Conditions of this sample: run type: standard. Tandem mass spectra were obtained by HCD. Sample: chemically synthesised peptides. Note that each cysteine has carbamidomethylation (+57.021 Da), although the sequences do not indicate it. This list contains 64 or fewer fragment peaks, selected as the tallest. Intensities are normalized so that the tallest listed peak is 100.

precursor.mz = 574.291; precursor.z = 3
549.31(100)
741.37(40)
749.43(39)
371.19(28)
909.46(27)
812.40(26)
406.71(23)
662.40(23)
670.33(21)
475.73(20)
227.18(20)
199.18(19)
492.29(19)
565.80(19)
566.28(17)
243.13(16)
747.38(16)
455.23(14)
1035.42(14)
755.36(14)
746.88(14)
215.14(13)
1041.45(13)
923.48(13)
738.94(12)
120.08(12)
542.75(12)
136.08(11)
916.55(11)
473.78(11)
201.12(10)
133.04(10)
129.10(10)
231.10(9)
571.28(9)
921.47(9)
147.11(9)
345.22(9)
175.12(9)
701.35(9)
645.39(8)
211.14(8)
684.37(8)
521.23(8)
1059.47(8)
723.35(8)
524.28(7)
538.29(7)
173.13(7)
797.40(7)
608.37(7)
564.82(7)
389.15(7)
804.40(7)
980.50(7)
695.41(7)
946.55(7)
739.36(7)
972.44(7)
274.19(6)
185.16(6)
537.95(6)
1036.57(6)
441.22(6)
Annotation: 175.12 -> y1 +R, 274.19 -> y2 +V, 345.22 -> y3 +A, 492.29 -> y4 +F, 549.31 -> y5 +G, 662.40 -> y6 +I, 749.43 -> y7 +S, 909.46 -> y8 +C, 455.23 -> y8²⁺, 980.50 -> y9 +A, 670.33 -> b7, 741.37 -> b8 +A, 371.19 -> b8²⁺, 812.40 -> b9 +A, 406.71 -> b9²⁺, 972.44 -> b10 +C, 1059.47 -> b11 +S, 1041.45 -> b11-H2O, 521.23 -> b11-H2O²⁺, 173.13 -> SI-CO internal, 201.12 -> SI internal, 120.08 -> imm F, 133.04 -> imm C(cam)
ID: VHGTFGAAACSIGFAVR (0.99)
Modified residues: only the fixed ones
Matched intensity: 52%
Cleavages seen: 10 of 16
Neutral mass: 1719.851 Da
Residues the ladder does not order: V1-A7